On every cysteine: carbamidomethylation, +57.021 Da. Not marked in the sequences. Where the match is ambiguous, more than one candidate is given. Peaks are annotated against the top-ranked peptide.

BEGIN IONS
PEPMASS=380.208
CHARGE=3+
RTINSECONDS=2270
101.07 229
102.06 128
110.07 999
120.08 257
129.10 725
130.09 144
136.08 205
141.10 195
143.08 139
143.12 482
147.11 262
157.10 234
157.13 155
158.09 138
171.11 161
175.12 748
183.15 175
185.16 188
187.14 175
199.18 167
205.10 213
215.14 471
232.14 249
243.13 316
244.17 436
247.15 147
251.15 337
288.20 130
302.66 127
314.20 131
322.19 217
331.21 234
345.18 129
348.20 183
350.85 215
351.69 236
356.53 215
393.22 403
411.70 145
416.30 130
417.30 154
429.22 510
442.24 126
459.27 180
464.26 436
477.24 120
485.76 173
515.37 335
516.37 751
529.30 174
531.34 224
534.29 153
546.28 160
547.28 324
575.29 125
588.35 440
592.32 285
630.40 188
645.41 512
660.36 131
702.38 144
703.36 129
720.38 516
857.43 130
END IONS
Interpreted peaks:
imm Q: 101.07
imm H: 110.07
imm F: 120.08
a2: 141.10
y1-NH3: 158.09
y1: 175.12
y2: 322.19
internal-PLH: 348.20
y9^3: 356.53
y3: 393.22
y7^2: 429.22
y4: 464.26
y8^2: 485.76
y9^2: 534.29
y5-NH3: 575.29
y5: 592.32
y6: 720.38
y7: 857.43
Sequence: APLHQQAAFR (firm, 99%)
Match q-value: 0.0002 | Organism: Mus musculus | Observed mass: 1137.602 Da | Order taken from the database: none

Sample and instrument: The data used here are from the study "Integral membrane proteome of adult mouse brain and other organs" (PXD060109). Derived from Mus musculus. Sample details: genotype: wild type; material: intestine; extract: integral membrane fraction (carbonate-extracted); time: adult. The enzyme used for digestion was trypsin.